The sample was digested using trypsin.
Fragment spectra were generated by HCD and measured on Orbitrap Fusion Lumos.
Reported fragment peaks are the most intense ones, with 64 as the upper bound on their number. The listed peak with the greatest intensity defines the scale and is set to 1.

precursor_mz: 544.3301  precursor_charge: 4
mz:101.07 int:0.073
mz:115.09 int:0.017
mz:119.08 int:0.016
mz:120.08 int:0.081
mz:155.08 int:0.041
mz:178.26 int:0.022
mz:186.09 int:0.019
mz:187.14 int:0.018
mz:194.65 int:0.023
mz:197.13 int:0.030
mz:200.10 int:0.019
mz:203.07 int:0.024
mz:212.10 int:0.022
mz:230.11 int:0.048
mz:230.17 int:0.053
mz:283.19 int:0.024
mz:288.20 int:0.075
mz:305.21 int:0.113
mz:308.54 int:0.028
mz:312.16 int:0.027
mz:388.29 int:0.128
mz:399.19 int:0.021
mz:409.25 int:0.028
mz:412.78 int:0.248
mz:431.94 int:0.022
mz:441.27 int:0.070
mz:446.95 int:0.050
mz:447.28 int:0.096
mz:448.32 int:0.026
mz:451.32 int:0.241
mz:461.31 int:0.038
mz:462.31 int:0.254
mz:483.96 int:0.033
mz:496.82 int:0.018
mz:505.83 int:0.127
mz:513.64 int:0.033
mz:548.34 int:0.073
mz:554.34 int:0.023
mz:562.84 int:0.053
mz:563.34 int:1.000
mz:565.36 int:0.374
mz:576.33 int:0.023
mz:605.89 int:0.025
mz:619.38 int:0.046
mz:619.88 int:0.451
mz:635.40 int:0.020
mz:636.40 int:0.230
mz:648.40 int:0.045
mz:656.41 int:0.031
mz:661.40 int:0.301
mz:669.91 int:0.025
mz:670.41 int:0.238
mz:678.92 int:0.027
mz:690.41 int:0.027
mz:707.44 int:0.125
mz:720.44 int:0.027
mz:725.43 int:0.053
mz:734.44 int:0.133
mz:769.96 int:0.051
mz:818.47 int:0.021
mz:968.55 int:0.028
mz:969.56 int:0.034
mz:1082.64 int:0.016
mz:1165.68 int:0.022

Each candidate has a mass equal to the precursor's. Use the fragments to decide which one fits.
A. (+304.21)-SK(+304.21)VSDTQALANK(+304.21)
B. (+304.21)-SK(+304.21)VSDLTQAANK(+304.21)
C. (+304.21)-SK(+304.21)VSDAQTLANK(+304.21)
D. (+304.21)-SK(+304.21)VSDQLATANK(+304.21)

B, i.e. (+304.21)-SK(+304.21)VSDLTQAANK(+304.21). b and y ions matched in the spectrum: 9 for A, 13 for B, 9 for C and 9 for D.

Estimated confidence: 0.99
Matched peaks: 101.07 immonium Q, 186.09 int AN, 200.10 int QA, 203.07 int SD, 212.10 int TQ-H2O, 230.11 int TQ, 283.19 y2++, 305.21 cleaved tag, 412.78 b2++, 451.32 y1, 462.31 b3++, 496.82 b4-H2O++, 505.83 b4++, 548.34 y2-NH3, 554.34 b5-H2O++, 563.34 b5++, 565.36 y2, 619.38 y3-NH3, 619.88 b6++, 636.40 y3, 661.40 b7-H2O++, 670.41 b7++, 690.41 y4-NH3, 707.44 y4, 725.43 b8-H2O++, 734.44 b8++, 769.96 b9++, 818.47 y5-NH3